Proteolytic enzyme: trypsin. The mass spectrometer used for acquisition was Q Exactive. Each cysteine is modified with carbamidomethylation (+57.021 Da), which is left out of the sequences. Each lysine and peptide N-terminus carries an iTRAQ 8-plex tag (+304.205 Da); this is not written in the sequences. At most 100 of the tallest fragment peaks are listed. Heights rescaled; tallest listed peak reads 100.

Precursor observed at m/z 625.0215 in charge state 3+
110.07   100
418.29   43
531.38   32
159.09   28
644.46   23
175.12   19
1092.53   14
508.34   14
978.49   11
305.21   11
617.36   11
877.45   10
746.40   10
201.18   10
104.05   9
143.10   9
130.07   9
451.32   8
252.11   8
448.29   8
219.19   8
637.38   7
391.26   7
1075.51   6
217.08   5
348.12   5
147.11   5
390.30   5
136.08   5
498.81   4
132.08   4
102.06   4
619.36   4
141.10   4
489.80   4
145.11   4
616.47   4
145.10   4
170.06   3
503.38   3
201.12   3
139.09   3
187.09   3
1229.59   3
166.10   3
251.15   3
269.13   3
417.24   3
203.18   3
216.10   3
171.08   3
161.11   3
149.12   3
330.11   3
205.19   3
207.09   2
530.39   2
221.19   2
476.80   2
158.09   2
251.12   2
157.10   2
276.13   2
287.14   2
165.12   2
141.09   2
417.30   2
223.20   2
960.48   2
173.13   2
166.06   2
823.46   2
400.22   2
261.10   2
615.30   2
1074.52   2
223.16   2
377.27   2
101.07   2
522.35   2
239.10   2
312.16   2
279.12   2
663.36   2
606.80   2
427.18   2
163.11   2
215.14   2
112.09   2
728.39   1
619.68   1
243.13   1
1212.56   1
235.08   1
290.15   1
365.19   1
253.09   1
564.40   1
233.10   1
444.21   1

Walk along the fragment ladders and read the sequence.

The precursor ion (m/z 625.0215, charge 3+) has a neutral mass of 1872.043 Da.

Stepping through the y ions from the C-terminus, beginning from water plus a proton (19.018):
y1 175.12: +156.10 = R
y3 417.24: +242.12 = tentatively E + L/I, or N + Q, order unknown
y5 617.36: +200.12 = tentatively L/I + S, or T + V, order unknown
y6 746.40: +129.04 = E
y7 877.45: +131.05 = M
y8 978.49: +101.04 = T
y9 1092.53: +114.04 = N
y10 1229.59: +137.06 = H
From the last y ion to the intact peptide (MH+): 643.46 = a stretch that the mass alone does not identify

The b ladder begins at 1.007 (a proton) and is read from the N-terminus:
b1 418.29: +417.28 = L/I with the terminal +304.21
b2 531.38: +113.09 = L/I
b3 644.46: +113.08 = L/I

Result: LLLHNTME<200.12><242.12>R, incomplete where a mass is shown. L stands for leucine or isoleucine, which have the same mass.

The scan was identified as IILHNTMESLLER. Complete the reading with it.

200.12 Da is SL, whose residues add up to 200.116.
242.12 Da is LE, whose residues add up to 242.127.
Calculated mass 1872.045 Da; observed 1872.043 Da.

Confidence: 0.99
Peak labels: imm E = 102.06; imm M = 104.05; imm H = 110.07; imm R-NH3 = 112.09; y1-NH3 = 158.09; int(SL-CO) = 173.13; y1 = 175.12; int(SL) = 201.12; int(LE-CO) = 215.14; int(NT) = 216.10; int(ES) = 217.08; int(LH-CO) = 223.16; int(TM) = 233.10; int(LE) = 243.13; int(LH) = 251.15; int(HN) = 252.11; y2-NH3 = 287.14; int(MES-H2O) = 330.11; int(MES) = 348.12; y6-NH3^2 = 365.19; a1 = 390.30; b4^2 = 391.26; y3-NH3 = 400.22; y3 = 417.24; b1 = 418.29; b5^2 = 448.29; b6-H2O^2 = 489.80; b6^2 = 498.81; a2 = 503.38; b2 = 531.38; y10-NH3^2 = 606.80; y10^2 = 615.30; a3 = 616.47; y5 = 617.36; b3 = 644.46; b9-H2O^2 = 663.36; y12^2 = 728.39; y6 = 746.40; y7 = 877.45; y8-H2O = 960.48; y8 = 978.49; y9-H2O = 1074.52; y9-NH3 = 1075.51; y9 = 1092.53; y10-NH3 = 1212.56; y10 = 1229.59